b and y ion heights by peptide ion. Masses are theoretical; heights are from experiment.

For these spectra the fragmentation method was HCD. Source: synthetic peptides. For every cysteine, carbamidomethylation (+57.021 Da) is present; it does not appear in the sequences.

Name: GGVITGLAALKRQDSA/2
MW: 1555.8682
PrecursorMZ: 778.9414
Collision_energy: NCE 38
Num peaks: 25
177.09 2 y2
214.12 95 b3
327.20 11 b4
420.17 2 y4
428.25 6 b5
444.75 4 y8++
480.27 9 y9++
485.27 13 b6
536.81 3 y10++
565.32 13 y11++
576.27 24 y5
598.36 2 b7
615.84 22 y12++
669.39 2 b8
672.39 9 y13++
690.90 2 b14++
704.37 29 y6
740.43 2 b9
817.45 36 y7
888.49 58 y8
959.53 88 y9
1072.61 25 y10
1129.63 92 y11
1230.68 100 y12
1343.76 14 y13

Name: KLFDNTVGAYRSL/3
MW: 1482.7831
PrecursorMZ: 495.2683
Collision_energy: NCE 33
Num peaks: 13
132.10 1 y1
242.19 2 b2
305.17 1 y5++
360.19 2 b6++
375.24 3 y3
389.25 3 b3
504.28 5 b4
538.30 16 y4
609.34 7 y5
618.32 5 b5
666.36 100 y6
719.37 19 b6
765.43 5 y7

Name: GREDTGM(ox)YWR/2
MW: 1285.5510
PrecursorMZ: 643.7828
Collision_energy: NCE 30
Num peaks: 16
175.12 63 y1
214.13 20 b2
343.17 6 b3
361.20 14 y2
458.20 100 b4
524.26 16 y3
559.25 5 b5
615.27 7 y9++
616.27 4 b6
728.32 16 y5
763.30 19 b7
829.37 54 y6
926.37 36 b8
944.39 7 y7
1073.44 18 y8
1112.45 14 b9

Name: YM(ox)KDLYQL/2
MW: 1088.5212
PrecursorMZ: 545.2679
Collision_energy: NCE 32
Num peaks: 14
132.10 71 y1
260.16 37 y2
311.11 60 b2
334.16 5 b5++
415.69 23 b6++
423.22 8 y3
439.20 17 b3
479.72 10 b7++
554.23 60 b4
667.31 100 b5
779.43 40 y6
830.38 64 b6
926.47 18 y7
958.43 10 b7

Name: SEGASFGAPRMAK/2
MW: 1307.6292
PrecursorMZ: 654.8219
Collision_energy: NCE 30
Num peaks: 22
147.11 15 y1
217.08 30 b2
218.15 2 y2
274.10 55 b3
345.14 16 b4
432.17 7 b5
439.24 11 y8++
482.76 12 y9++
518.27 8 y10++
546.78 52 y11++
579.24 3 b6
602.34 50 y5
611.31 3 y12++
636.26 3 b7
673.38 13 y6
730.40 100 y7
877.47 65 y8
960.45 3 b10
964.50 90 y9
1035.54 10 y10
1092.56 41 y11
1162.53 8 b12

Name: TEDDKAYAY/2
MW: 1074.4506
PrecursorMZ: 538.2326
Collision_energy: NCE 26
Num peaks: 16
182.08 72 y1
231.10 55 b2
253.12 30 y2
346.12 6 b3
412.18 6 b7++
416.18 4 y3
447.70 7 b8++
461.15 3 b4
589.25 3 b5
615.31 4 y5
660.28 11 b6
730.34 10 y6
823.35 28 b7
845.37 100 y7
894.38 51 b8
974.41 12 y8

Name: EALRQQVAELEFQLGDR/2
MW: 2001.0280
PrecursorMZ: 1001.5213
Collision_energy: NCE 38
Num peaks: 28
175.12 100 y1
201.09 37 b2
290.15 4 y2
314.17 6 b3
347.17 16 y3
460.25 13 y4
470.27 22 b4
513.27 10 b9++
588.31 4 y5
598.33 9 b5
726.39 13 b6
735.38 33 y6
825.46 12 b7
864.42 10 y7
896.49 16 b8
937.00 13 y16++
977.51 30 y8
1025.54 43 b9
1106.55 18 y9
1138.62 15 b10
1177.58 39 y10
1267.66 34 b11
1276.65 30 y11
1404.71 15 y12
1414.73 10 b12
1532.77 15 y13
1542.79 10 b13
1827.92 9 b16

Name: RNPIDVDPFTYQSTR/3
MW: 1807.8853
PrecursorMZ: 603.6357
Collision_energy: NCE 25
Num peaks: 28
175.12 4 y1
241.15 2 b4++
246.13 1 y4++
271.15 5 b2
276.17 3 y2
298.66 4 b5++
327.66 4 y5++
348.20 4 b6++
363.20 13 y3
378.19 5 y6++
405.71 6 b7++
454.24 29 b8++
481.29 14 b4
500.25 85 y8++
527.77 2 b9++
557.76 8 y9++
578.29 6 b10++
596.32 42 b5
654.32 33 y5
695.38 19 b6
755.37 52 y6
810.41 100 b7
902.44 14 y7
907.46 3 b8
999.49 25 y8
1054.53 6 b9
1114.52 3 y9
1155.58 2 b10

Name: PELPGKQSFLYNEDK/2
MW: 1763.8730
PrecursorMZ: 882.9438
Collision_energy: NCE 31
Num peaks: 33
147.11 5 y1
227.10 100 b2
262.14 14 y2
340.19 41 b3
391.18 6 y3
437.24 2 b4
494.26 1 b5
505.23 14 y4
622.36 2 b6
636.32 4 y10++
664.83 4 y11++
668.29 15 y5
713.35 63 y12++
750.41 3 b7
752.38 2 b13++
769.90 33 y13++
781.37 9 y6
809.89 3 b14++
834.42 3 y14++
837.45 2 b8
928.44 6 y7
984.51 2 b9
1015.47 14 y8
1097.60 4 b10
1143.53 11 y9
1260.66 4 b11
1271.63 3 y10
1328.65 8 y11
1374.71 2 b12
1425.70 51 y12
1503.75 2 b13
1538.78 3 y13
1618.77 1 b14

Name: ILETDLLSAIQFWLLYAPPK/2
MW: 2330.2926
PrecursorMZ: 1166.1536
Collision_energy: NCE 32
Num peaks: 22
147.11 4 y1
227.18 21 b2
244.17 18 y2
341.22 100 y3
356.22 8 b3
412.26 19 y4
457.27 2 b4
572.29 28 b5
575.32 15 y5
685.38 20 b6
688.40 11 y6
798.46 4 b7
801.49 8 y7
956.53 4 b9
987.57 7 y8
988.55 3 y17++
1134.63 6 y9
1262.69 10 y10
1375.78 6 y11
1446.81 4 y12
1533.85 11 y13
1646.93 2 y14

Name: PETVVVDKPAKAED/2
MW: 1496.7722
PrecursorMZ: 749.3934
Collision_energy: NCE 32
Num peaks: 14
227.10 100 b2
328.15 26 b3
427.22 19 b4
526.29 11 b5
618.35 6 b12++
625.36 6 b6
630.31 15 y6
682.87 6 b13++
758.40 9 y7
873.43 13 y8
972.50 19 y9
1071.57 13 y10
1170.64 8 y11
1271.68 13 y12

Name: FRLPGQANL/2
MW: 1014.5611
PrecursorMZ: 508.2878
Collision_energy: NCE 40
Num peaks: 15
132.10 23 y1
246.14 16 y2
257.66 2 b4++
286.17 15 b5++
304.18 63 b2
317.18 2 y3
350.20 16 b6++
385.72 7 b7++
417.26 57 b3
514.31 2 b4
571.34 63 b5
599.31 4 y6
699.39 100 b6
770.43 37 b7
884.47 28 b8